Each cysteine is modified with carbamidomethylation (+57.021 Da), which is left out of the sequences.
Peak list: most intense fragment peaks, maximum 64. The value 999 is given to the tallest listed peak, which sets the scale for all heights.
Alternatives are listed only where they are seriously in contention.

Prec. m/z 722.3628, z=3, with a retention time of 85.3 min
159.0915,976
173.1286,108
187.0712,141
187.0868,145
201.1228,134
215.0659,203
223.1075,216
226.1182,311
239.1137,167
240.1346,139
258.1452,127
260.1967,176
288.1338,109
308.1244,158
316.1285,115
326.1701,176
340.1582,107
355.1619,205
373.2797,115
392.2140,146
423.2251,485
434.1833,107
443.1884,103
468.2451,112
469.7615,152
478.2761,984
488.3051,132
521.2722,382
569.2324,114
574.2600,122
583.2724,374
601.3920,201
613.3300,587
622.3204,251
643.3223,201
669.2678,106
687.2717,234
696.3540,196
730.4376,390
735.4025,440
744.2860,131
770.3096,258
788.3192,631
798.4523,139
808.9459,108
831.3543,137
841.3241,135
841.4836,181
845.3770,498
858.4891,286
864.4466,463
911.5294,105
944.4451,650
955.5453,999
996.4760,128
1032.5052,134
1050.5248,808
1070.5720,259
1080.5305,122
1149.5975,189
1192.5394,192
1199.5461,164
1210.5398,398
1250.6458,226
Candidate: (ac)-GDSFTHTPPLDPQELDILK
Confidence: 99%
Runners-up: none
Calculated mass: 2164.0688 Da | Bond coverage: 12 of 18 | Protein: Epidermal growth factor receptor (EGFR, P00533) | Protein positions: 378-396 | Protein's organism: Homo sapiens | Observed mass: 2164.067 Da | Order not fixed by the main ion series: G1-D2, S3-H6, P9-L10, L18-K19
Peak annotations:
m/z 187.0712: a2
m/z 215.0659: b2
m/z 260.1967: y2
m/z 326.1701: int. PLD
m/z 340.1582: int. THT
m/z 355.1619: int. PQE
m/z 373.2797: y3
m/z 423.2251: int. PPLD
m/z 434.1833: b8-H2O++
m/z 443.1884: b8++
m/z 468.2451: int. PQEL
m/z 469.7615: y8-NH3++
m/z 478.2761: y8++
m/z 488.3051: y4
m/z 583.2724: int. PQELD
m/z 601.3920: y5
m/z 669.2678: b6-H2O
m/z 687.2717: b6
m/z 696.3540: int. PQELDI
m/z 730.4376: y6
m/z 770.3096: b7-H2O
m/z 788.3192: b7
m/z 858.4891: y7
m/z 944.4451: b17-H2O++
m/z 955.5453: y8
m/z 1070.5720: y9
m/z 1210.5398: b11

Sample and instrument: The sample material stems from Homo sapiens. Experimental condition: material: cells; genotype: EGFR T1041A; extract: EGFR immunoprecipitate; method: AP-MS, Q Exactive. Digestion of the proteins employed trypsin. For these spectra the fragmentation method was HCD.